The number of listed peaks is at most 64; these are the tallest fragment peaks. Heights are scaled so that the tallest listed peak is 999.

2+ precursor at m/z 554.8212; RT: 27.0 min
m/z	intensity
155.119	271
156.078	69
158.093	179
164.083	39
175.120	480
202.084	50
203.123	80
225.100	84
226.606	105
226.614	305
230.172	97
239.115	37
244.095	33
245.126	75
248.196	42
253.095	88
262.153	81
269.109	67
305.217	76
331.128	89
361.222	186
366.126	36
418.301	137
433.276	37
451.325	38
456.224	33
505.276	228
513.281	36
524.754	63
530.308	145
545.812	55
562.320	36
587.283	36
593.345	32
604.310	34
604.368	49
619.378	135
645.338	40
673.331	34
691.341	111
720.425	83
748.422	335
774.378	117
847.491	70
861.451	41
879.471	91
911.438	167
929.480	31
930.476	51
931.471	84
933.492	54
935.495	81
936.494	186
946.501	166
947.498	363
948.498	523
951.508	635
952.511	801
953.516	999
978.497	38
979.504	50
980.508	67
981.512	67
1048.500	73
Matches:
  [TMTpro]-LSNEVSR, 0.98
Modified residues: a TMTpro tag on the N-terminus; Error: +6.3 ppm; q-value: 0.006; Protein match: Thyroid hormone receptor interactor 11 (Trip11, B2RY51); Protein positions: 178-184; Species: Mus musculus; Measured neutral mass: 1107.628 Da
Assigned peaks:
- 158.093: y1-NH3
- 175.120: y1
- 245.126: y2-NH3
- 262.153: y2
- 305.217: tag ion
- 331.128: internal SNE
- 361.222: y3
- 418.301: b1
- 545.812: precursor-H2O^2
- 587.283: y5-NH3
- 604.310: y5
- 619.378: b3
- 673.331: y6-H2O
- 691.341: y6
- 720.425: a4
- 748.422: b4
- 847.491: b5

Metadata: The sample is from Mus musculus. Sample conditions: run type: fraction series; material: neocortex; fraction: basic pH fraction 54. Cleavage enzyme: trypsin. MS/MS on Orbitrap Exploris 480, fragmentation by HCD.